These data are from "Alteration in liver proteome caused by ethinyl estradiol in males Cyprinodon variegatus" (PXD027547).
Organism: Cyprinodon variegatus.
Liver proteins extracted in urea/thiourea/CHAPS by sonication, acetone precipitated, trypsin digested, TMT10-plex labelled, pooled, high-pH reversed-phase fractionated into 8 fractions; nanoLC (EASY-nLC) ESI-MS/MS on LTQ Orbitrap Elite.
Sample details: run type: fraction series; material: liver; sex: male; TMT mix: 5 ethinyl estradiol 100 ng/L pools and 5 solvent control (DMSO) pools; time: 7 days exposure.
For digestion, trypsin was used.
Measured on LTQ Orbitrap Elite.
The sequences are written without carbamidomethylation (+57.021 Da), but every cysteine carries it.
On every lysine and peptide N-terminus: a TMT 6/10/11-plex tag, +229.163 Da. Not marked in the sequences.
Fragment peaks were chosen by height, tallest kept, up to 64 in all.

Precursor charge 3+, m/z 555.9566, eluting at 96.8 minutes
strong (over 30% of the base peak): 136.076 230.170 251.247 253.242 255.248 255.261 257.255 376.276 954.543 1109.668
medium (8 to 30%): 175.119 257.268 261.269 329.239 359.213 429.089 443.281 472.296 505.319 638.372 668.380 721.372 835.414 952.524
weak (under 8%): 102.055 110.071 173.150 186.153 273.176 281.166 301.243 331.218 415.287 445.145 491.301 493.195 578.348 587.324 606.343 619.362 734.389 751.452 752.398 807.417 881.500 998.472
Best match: VNYDNYYEK
Chance of being right: 99%
Precursor error: +1.7 ppm | Share of listed intensity explained: 33% | Bond coverage: 8 of 8 | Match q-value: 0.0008 | Source protein: Catechol-O-methyltransferase domain containing 1 (A0A3Q2DIW1) | Protein positions: 184-192 | Residues whose order the peaks leave open: none
Explained peaks:
376.276,y1
505.319,y2
668.380,y3
329.239,b1
443.281,b2
606.343,b3
721.372,b4
835.414,b5
998.472,b6
301.243,a1
415.287,a2
578.348,a3
807.417,a5
102.055,Imm-E
136.076,Imm-Y
230.170,tag ion